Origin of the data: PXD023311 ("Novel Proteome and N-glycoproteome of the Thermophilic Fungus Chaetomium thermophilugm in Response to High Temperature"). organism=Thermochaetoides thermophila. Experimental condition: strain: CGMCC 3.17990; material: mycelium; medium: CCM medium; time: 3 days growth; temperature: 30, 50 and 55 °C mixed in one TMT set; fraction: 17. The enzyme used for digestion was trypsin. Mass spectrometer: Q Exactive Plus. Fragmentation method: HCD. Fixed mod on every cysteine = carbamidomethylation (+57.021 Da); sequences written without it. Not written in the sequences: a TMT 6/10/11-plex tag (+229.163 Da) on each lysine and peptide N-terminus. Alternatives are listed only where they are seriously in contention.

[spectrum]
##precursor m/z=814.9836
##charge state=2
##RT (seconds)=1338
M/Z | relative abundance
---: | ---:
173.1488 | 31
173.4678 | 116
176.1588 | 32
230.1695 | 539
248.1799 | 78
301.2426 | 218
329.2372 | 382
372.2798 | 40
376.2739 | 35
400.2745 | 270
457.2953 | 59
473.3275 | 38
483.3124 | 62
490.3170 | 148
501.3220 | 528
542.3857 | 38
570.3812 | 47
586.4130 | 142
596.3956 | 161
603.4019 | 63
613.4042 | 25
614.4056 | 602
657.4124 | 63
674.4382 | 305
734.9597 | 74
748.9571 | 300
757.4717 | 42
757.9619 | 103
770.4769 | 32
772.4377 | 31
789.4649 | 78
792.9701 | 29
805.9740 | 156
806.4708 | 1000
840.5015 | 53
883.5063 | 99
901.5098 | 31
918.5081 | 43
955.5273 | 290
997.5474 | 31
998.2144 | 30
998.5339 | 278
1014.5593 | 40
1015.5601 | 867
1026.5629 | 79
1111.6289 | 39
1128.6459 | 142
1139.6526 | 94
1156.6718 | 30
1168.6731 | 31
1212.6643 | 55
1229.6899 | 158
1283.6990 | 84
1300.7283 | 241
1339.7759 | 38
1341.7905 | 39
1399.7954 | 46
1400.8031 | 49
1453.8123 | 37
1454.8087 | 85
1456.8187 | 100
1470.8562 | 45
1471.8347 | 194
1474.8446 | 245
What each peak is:
230.1695	intact tag
301.2426	a1
329.2372	b1
372.2798	a2
400.2745	b2
473.3275	a3
483.3124	b3-H2O
490.3170	y2
501.3220	b3
542.3857	int ALK
586.4130	a4
596.3956	b4-H2O
603.4019	y3
614.4056	b4
657.4124	y4-NH3
674.4382	y4
748.9571	b10++
772.4377	y5-NH3
789.4649	y5
805.9740	prec-H2O++
806.4708	prec-NH3++
840.5015	b6
883.5063	int PEDALK
918.5081	y6
955.5273	b7
997.5474	y7-H2O
998.5339	y7-NH3
1015.5601	y7
1026.5629	b8
1128.6459	y8
1139.6526	b9
1212.6643	y9-NH3
1229.6899	y9
1283.6990	y10-NH3
1300.7283	y10
Suggested sequence: VATLPEDALKN
Probability correct: 99%
Precursor mass error: -1.5 ppm
Share of listed intensity explained: 81%
From protein: Saccharopine dehydrogenase [NAD(+), L-lysine-forming] (CTHT_0060440, G0SF14)
Location: 382-392
Protein's organism: Chaetomium thermophilum